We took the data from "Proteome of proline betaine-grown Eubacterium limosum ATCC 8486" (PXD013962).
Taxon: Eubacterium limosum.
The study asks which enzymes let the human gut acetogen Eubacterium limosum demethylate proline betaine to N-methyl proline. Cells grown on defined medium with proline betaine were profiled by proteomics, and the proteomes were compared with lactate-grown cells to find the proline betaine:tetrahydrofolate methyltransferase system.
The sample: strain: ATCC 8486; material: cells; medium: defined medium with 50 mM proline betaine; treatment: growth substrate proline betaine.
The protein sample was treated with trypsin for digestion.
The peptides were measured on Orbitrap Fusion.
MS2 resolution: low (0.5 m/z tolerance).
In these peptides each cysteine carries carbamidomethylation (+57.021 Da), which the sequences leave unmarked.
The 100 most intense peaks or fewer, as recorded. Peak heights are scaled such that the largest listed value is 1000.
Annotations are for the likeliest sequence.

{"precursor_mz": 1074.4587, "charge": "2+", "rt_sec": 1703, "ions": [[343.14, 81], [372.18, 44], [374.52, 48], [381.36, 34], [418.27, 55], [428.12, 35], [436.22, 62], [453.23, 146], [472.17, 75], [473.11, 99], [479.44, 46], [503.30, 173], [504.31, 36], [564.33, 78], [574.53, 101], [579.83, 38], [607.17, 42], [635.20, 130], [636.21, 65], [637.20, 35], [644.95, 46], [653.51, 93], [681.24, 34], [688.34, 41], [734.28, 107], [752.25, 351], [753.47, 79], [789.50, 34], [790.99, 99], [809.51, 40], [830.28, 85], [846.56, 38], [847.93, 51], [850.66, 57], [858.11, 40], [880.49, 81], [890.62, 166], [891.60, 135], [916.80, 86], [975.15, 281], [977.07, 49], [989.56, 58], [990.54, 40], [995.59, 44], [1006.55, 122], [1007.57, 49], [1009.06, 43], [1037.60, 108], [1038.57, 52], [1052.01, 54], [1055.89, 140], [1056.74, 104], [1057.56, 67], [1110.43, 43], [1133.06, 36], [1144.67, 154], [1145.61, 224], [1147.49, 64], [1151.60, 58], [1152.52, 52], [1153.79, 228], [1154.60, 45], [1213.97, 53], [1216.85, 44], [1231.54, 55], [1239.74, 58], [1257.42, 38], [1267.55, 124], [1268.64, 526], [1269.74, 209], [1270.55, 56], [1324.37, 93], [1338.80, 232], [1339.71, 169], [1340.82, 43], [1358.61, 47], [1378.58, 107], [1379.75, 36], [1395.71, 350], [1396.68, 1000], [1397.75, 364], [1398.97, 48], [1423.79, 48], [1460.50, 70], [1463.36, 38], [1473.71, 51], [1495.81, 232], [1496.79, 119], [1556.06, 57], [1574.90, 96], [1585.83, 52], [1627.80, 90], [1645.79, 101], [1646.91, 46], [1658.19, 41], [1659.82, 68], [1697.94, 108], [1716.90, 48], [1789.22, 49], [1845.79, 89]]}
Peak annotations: {"503.30": "y5", "574.53": "y6 +A", "1153.79": "y11", "1268.64": "y12 +D", "1396.68": "y14 +GA", "1495.81": "y15 +V", "830.28": "y16++ +Y", "653.51": "b5", "752.25": "b6 +V", "809.51": "b7 +G", "880.49": "b8 +A", "995.59": "b9 +D", "1110.43": "b10 +D", "1257.42": "b11 +F", "1358.61": "b12 +T", "1574.90": "b14 +TN(deam)", "1645.79": "b15 +A", "1716.90": "b16 +A", "1845.79": "b17 +E", "1378.58": "y14-H2O", "343.14": "b3-H2O", "472.17": "b4-H2O", "734.28": "b6-H2O", "1627.80": "b15-H2O", "635.20": "b5-H2O or y12++", "504.31": "y5 isotope", "1154.60": "y11 isotope", "1269.74": "y12 isotope", "1397.75": "y14 isotope", "1496.79": "y15 isotope", "1646.91": "b15 isotope"}
Candidates:
1. EACEYVGADDFTTN(deam)AAEGVK, possible
Observed mass: 2146.903 Da